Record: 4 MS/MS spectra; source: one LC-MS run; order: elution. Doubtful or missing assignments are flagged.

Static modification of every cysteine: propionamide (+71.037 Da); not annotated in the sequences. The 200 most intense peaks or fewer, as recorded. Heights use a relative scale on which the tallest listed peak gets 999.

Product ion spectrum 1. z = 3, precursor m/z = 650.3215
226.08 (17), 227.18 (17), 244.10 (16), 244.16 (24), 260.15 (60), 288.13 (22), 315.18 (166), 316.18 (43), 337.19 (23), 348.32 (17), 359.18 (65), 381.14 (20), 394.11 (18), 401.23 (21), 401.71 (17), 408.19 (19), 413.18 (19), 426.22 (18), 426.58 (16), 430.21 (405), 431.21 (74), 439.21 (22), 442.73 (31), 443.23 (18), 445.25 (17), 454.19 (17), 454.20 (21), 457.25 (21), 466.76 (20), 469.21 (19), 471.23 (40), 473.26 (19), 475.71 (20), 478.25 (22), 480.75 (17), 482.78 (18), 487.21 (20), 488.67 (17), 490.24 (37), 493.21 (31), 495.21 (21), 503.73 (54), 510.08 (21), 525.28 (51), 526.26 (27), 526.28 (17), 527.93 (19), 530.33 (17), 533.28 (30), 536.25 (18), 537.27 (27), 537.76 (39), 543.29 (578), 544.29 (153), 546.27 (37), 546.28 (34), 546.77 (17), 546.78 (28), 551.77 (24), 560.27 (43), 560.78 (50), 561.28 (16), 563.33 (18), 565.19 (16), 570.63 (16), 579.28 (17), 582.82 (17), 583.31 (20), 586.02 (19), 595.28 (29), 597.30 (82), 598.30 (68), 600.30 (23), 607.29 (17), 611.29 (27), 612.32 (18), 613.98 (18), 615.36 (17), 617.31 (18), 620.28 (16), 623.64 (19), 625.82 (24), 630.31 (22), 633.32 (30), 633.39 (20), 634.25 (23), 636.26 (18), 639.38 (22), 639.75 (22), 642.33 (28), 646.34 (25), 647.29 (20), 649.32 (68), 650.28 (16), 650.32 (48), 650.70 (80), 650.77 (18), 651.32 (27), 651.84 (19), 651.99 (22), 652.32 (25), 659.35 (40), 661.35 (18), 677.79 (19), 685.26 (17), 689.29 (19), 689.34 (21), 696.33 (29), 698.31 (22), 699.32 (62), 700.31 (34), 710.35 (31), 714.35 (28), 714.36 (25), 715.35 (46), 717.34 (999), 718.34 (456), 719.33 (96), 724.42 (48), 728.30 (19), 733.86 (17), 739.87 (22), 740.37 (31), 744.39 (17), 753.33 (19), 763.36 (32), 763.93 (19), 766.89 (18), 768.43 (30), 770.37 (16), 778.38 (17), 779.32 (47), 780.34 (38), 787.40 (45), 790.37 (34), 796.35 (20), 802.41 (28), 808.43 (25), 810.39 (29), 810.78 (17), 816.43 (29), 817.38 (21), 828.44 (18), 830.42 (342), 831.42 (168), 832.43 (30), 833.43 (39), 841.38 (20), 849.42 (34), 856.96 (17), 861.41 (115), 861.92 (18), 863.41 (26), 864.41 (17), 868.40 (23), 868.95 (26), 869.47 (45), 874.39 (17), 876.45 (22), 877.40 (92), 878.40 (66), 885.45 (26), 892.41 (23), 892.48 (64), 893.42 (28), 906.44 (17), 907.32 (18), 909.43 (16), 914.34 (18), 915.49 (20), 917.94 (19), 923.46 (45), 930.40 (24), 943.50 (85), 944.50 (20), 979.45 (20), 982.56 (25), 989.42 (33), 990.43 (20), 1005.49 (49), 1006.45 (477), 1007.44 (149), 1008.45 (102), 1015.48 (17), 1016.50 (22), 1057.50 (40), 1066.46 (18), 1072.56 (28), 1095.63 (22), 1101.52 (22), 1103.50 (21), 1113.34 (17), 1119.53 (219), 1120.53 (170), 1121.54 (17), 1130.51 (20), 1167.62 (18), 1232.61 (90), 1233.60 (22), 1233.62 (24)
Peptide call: NLNEKDYELLCLDGT(-18.01)R (0.85)
Fragment ions:
315.18,y3
430.21,y4
543.29,y5
717.34,y6
359.18,y6++
830.42,y7
943.50,y8
1072.56,y9
739.87,y12++
861.41,y14++
917.94,y15++
471.23,b4
714.35,b6
877.40,b7
439.21,b7++
1006.45,b8
503.73,b8++
1119.53,b9
560.27,b9++
1232.61,b10
413.18,y4-NH3
525.28,y5-H2O
526.26,y5-NH3
699.32,y6-H2O
700.31,y6-NH3
909.43,y15-NH3++
454.20,b4-NH3
696.33,b6-H2O
989.42,b8-NH3
495.21,b8-NH3++
1101.52,b9-H2O
443.23,a4
849.42,a7
650.32,prec+++
227.18,LL internal
316.18,y3 M+1
431.21,y4 M+1
526.28,y5-H2O M+1
544.29,y5 M+1
560.78,b9++ M+1
561.28,b9++ M+2
718.34,y6 M+1
831.42,y7 M+1
861.92,y14++ M+1
944.50,y8 M+1
990.43,b8-NH3 M+1
1007.44,b8 M+1
1008.45,b8 M+2
1120.53,b9 M+1
1121.54,b9 M+2
1233.62,b10 M+1

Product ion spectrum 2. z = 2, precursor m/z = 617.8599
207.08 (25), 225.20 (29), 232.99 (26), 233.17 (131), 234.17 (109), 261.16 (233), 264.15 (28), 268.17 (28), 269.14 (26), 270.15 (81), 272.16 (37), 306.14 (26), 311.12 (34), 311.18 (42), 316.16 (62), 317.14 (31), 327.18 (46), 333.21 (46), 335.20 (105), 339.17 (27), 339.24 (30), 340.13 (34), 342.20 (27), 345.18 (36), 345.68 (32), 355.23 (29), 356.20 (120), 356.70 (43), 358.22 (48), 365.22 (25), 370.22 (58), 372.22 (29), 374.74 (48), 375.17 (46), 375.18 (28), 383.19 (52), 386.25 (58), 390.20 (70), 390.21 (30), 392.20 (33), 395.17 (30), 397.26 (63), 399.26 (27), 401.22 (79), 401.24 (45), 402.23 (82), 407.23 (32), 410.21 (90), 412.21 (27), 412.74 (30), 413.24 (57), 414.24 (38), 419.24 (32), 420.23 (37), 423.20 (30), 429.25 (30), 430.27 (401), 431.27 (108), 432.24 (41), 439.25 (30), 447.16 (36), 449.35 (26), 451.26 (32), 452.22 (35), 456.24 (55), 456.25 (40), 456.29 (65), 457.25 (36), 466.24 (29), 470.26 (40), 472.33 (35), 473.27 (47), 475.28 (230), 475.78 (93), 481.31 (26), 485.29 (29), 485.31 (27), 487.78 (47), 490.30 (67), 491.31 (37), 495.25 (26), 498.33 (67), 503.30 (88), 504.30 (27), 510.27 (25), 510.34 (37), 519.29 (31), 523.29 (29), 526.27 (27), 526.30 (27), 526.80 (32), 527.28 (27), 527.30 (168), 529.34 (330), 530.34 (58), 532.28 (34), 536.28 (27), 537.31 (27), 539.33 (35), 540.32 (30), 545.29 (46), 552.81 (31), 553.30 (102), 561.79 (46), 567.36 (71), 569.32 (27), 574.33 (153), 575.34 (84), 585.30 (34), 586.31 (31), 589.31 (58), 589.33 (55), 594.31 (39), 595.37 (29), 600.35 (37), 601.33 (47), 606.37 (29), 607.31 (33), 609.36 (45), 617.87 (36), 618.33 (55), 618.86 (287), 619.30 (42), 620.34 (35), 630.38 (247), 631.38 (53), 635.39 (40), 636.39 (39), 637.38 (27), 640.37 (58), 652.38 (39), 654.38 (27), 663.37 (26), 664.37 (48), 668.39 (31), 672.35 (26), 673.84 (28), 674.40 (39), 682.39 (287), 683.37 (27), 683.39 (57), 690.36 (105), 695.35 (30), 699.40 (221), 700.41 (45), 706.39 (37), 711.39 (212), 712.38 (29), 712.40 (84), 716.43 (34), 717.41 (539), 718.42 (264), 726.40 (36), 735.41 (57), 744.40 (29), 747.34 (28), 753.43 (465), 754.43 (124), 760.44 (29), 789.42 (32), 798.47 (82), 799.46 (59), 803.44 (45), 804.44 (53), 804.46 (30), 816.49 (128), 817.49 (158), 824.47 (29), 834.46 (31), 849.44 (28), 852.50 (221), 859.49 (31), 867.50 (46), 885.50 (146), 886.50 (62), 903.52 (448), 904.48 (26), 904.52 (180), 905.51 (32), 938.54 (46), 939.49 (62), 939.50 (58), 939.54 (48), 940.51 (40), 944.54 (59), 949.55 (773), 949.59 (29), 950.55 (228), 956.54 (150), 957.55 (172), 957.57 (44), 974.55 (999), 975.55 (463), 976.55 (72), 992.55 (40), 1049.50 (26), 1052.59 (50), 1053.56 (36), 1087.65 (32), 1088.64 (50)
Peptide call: FLASVSTVLT(-18.01)SK (0.50); alternatively FLASVSTVLTS(-18.01)K (0.35)
These differ only in where the modification sits.
Fragment ions for the leading candidate:
430.27,y4
529.34,y5
630.38,y6
717.41,y7
816.49,y8
903.52,y9
974.55,y10
487.78,y10++
1087.65,y11
261.16,b2
419.24,b4
706.39,b7
413.24,y4-NH3
699.40,y7-H2O
798.47,y8-H2O
799.46,y8-NH3
885.50,y9-H2O
956.54,y10-H2O
401.22,b4-H2O
233.17,a2
401.24,STVL internal
431.27,y4 M+1
530.34,y5 M+1
700.41,y7-H2O M+1
718.42,y7 M+1
904.52,y9 M+1
905.51,y9 M+2
957.55,y10-H2O M+1
975.55,y10 M+1
976.55,y10 M+2

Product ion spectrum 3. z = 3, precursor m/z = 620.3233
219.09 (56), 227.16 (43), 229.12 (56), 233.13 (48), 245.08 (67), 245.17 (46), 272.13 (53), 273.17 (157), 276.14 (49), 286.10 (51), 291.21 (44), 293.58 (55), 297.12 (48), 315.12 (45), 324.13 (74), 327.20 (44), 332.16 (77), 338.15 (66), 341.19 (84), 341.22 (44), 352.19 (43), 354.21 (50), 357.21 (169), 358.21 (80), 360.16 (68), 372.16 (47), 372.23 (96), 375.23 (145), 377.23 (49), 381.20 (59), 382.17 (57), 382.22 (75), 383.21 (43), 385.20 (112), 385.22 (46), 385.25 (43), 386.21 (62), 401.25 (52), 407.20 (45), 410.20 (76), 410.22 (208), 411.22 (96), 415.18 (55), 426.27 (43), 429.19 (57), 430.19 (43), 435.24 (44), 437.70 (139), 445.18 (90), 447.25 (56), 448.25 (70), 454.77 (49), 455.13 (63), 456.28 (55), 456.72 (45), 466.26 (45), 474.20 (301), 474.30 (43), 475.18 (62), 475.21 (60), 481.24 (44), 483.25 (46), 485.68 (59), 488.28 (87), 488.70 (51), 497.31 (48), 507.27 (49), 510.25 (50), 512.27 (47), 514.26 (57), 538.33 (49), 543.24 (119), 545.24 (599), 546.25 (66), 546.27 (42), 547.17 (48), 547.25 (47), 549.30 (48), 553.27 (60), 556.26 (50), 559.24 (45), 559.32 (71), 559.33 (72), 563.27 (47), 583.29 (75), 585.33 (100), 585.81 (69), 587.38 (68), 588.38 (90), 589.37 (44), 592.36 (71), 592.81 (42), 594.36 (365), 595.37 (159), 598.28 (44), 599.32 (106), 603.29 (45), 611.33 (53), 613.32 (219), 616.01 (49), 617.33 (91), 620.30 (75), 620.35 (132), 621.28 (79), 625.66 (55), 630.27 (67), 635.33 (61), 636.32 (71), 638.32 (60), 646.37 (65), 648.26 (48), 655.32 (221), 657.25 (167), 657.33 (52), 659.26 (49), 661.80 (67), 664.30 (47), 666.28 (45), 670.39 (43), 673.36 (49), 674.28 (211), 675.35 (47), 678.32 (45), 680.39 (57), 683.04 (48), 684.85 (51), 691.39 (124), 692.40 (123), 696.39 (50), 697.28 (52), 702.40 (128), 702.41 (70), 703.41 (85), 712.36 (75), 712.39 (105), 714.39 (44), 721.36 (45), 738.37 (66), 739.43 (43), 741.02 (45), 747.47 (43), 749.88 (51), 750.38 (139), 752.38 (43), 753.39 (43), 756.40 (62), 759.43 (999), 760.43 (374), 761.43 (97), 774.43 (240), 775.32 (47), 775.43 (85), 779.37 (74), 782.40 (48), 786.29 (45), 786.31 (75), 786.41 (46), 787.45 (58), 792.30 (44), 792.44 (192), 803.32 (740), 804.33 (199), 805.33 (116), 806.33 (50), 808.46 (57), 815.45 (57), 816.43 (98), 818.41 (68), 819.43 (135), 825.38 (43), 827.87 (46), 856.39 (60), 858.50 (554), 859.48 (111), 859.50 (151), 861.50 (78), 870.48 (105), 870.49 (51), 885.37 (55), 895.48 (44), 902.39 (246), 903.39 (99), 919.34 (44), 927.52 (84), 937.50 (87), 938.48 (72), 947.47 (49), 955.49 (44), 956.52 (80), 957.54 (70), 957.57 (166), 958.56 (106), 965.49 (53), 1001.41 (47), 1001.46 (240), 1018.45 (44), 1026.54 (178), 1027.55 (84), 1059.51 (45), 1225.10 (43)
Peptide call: (+27.99)-MSINAEEVVVGDLVEVK (0.70); alternatively MS(+27.99)INAEEVVVGDLVEVK (0.15)
These differ only in where the modification sits.
Fragment ions for the leading candidate:
375.23,y3
474.30,y4
587.38,y5
702.40,y6
759.43,y7
858.50,y8
957.57,y9
360.16,b3
474.20,b4
545.24,b5
674.28,b6
803.32,b7
902.39,b8
1001.46,b9
357.21,y3-H2O
456.28,y4-H2O
657.25,b6-NH3
786.31,b7-NH3
885.37,b8-NH3
332.16,a3
229.12,EV internal
475.21,b4 M+1
546.25,b5 M+1
547.25,b5 M+2
760.43,y7 M+1
761.43,y7 M+2
859.50,y8 M+1
903.39,b8 M+1

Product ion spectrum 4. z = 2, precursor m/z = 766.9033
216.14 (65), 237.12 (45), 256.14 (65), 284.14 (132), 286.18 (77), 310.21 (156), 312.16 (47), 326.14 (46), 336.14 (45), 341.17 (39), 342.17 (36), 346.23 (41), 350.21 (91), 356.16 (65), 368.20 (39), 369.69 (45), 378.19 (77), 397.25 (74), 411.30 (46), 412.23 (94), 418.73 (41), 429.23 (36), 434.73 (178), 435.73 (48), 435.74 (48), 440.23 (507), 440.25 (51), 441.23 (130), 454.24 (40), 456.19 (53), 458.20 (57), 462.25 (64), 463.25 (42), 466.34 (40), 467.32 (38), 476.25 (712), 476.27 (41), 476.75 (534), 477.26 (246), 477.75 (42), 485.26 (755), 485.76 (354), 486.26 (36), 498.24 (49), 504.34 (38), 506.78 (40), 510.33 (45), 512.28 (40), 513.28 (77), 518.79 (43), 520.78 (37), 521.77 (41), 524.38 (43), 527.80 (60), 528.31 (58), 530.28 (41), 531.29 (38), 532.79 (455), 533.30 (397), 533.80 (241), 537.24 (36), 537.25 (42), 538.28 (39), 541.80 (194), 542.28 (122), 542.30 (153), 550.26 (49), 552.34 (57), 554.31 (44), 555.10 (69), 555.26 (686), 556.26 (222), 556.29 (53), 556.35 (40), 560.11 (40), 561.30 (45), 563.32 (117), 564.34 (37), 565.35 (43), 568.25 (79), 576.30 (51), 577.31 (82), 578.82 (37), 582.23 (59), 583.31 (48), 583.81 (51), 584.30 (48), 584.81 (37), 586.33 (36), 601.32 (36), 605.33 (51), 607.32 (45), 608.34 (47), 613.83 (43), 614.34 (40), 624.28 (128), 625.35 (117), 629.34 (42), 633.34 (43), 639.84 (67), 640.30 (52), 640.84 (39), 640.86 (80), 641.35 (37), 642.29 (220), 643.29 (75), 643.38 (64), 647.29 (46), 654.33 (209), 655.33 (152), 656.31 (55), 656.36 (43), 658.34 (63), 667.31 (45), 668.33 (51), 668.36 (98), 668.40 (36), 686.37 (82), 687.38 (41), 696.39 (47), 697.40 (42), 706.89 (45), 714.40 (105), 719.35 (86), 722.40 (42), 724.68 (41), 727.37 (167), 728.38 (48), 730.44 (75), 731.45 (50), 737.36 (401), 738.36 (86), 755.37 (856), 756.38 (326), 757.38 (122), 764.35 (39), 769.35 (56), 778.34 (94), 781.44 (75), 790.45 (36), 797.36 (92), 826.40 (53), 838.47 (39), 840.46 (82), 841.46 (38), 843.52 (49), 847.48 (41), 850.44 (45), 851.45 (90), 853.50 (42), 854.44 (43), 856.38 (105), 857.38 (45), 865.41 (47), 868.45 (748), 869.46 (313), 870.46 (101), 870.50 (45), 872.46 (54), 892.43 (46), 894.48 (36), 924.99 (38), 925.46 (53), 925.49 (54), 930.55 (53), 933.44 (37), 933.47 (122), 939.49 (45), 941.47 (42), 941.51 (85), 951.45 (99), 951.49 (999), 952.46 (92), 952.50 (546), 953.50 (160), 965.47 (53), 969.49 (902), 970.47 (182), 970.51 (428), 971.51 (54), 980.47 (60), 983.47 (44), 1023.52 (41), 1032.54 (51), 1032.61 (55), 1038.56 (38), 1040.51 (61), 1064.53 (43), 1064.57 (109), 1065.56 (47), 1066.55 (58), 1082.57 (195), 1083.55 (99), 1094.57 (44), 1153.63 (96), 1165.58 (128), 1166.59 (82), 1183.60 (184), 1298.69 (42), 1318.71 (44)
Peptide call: DVPWGVDSLITLAF (0.85)
Fragment ions:
237.12,y2
350.21,y3
564.34,y5
1318.71,y12
312.16,b3
498.24,b4
555.26,b5
654.33,b6
769.35,b7
856.38,b8
1082.57,b10
1183.60,b11
537.25,b5-H2O
951.45,b9-H2O
1064.53,b10-H2O
1165.58,b11-H2O
556.26,b5 M+1
655.33,b6 M+1
857.38,b8 M+1
952.46,b9-H2O M+1
1166.59,b11-H2O M+1

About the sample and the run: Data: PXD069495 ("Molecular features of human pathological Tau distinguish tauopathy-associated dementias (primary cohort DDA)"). Organism: Homo sapiens. Conditions of this sample: material: cerebral cortex; clinical group: chronic traumatic encephalopathy; extract: sarkosyl-insoluble fraction. The protein sample was treated with trypsin for digestion. Note that the instrument was timsTOF Pro.